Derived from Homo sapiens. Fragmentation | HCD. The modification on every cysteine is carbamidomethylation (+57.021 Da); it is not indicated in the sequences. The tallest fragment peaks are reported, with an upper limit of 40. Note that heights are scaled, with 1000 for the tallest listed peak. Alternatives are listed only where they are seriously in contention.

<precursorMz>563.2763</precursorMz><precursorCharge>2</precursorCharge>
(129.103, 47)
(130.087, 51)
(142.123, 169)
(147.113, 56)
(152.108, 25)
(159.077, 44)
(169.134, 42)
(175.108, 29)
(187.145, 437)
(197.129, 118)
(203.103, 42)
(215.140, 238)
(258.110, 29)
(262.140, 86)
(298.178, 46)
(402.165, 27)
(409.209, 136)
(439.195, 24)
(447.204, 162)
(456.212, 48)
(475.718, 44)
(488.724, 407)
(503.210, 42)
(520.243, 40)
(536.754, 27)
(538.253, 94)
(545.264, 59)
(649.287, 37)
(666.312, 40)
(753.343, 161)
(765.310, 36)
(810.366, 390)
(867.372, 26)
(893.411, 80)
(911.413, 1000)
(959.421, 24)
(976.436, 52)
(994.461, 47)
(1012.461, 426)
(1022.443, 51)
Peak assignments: 129.103 (y1-H2O); 130.087 (y1-NH3); 147.113 (y1); 159.077 (int TG); 175.108 (int TT-CO); 187.145 (a2); 197.129 (b2-H2O); 203.103 (int TT); 215.140 (b2); 258.110 (int QE); 262.140 (y2); 298.178 (b3-H2O); 402.165 (int GSQE); 409.209 (y3); 447.204 (y8-H2O^2); 456.212 (y8^2); 520.243 (y4-H2O); 538.253 (y4); 649.287 (y5-NH3); 666.312 (y5); 753.343 (y6); 810.366 (y7); 893.411 (y8-H2O); 911.413 (y8); 1012.461 (y9)
Best candidate: ITTGSQEFDK [99%]
Modifications: none
Monoisotopic mass: 1124.5350 Da
Bonds covered: 9 of 9
Protein match: Meiotic recombination protein DMC1/LIM15 homolog (DMC1, Q14565)
Position in protein: 101-110
Measured neutral mass: 1124.538 Da
Order taken from the database: none